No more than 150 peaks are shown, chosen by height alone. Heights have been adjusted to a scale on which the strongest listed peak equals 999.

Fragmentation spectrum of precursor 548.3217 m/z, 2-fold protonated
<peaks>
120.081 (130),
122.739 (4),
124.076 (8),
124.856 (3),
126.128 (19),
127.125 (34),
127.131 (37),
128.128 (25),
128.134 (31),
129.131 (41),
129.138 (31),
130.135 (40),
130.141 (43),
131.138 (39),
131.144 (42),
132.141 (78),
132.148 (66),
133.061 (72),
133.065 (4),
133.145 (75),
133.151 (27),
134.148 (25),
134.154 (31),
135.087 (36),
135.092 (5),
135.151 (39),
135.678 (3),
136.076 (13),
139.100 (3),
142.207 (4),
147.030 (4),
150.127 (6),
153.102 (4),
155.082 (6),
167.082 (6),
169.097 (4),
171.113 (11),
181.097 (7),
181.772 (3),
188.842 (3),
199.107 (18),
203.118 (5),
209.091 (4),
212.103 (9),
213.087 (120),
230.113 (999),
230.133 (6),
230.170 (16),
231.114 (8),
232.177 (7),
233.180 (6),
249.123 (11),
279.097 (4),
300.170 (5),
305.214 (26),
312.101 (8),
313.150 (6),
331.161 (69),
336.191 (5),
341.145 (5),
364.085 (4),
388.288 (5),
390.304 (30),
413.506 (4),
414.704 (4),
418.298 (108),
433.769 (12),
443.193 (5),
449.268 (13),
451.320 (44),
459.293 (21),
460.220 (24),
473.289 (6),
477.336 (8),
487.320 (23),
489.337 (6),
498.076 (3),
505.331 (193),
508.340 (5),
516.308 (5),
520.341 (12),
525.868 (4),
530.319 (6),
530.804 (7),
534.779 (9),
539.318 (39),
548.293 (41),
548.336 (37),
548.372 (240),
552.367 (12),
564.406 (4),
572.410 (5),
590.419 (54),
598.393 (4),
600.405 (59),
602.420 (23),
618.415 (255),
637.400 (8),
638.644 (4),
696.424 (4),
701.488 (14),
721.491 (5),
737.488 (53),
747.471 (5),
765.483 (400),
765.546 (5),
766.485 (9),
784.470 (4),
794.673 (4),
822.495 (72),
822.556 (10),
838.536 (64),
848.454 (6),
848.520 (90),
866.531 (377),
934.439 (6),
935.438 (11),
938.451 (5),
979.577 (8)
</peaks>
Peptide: [+304.2071]-LSIFTPN
Confidence: 98%
Molecular formula: C45[13C]7H83N9[15N]2O14; Monoisotopic mass: 1094.6297 Da; Explained intensity: 80%; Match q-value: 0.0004; Taxon: Mus musculus; Peptide ends: one end was not made by the enzyme
Explained peaks: y2 = 230.113 | b4 = 765.483 | b5 = 866.531 | b3 = 618.415 | b2 = 505.331 | Imm-F = 120.081 | y2-NH3 = 213.087 | b1 = 418.298 | b5-H2O = 848.520 | tag reporter = 132.141 | tag reporter = 133.145 | y3 = 331.161 | tag reporter = 132.148 | a5 = 838.536 | b3-H2O = 600.405 | a3 = 590.419 | a4 = 737.488 | tag reporter = 130.141 | tag reporter = 131.144 | tag reporter = 129.131 | tag reporter = 130.135 | tag reporter = 131.138 | precursor-H2O++ = 539.318 | tag reporter = 135.151 | tag reporter = 127.131 | tag reporter = 127.125 | tag reporter = 128.134 | tag reporter = 134.154 | tag reporter = 129.138 | a1 = 390.304 | tag reporter = 133.151 | whole tag = 305.214 | tag reporter = 134.148 | tag reporter = 128.128 | y4-H2O = 460.220 | b2-H2O = 487.320 | tag reporter = 126.128 | internal TP = 199.107 | internal FT = 249.123 | internal TP-CO = 171.113 | y2-H2O = 212.103 | b4 isotope = 766.485 | a2 = 477.336 | internal FT-H2O = 231.114 | internal TP-H2O = 181.097 | y3-H2O = 313.150 | b4-H2O = 747.471

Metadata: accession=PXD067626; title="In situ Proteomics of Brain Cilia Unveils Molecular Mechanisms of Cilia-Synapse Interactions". organism=Mus musculus. Cleavage enzyme: trypsin. Ion dissociation was performed by HCD.